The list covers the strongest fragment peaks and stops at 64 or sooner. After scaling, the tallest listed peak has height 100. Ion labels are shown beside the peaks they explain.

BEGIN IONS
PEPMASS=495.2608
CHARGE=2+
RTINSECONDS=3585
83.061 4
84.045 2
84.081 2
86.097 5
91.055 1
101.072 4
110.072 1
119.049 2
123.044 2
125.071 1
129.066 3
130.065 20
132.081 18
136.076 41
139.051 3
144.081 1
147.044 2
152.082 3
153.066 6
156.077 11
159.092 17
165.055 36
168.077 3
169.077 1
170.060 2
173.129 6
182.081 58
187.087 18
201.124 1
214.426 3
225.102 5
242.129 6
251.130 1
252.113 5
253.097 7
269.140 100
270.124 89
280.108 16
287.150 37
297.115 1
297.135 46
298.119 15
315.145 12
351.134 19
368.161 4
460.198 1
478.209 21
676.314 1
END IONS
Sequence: unidentified
Observed mass: 988.507 Da

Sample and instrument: Taxon: Staphylococcus aureus. Experimental condition: strain: SA191REV (sequence type 239); material: cells; medium: LB. Proteins were cut into peptides with trypsin. Instrument = Q Exactive HF.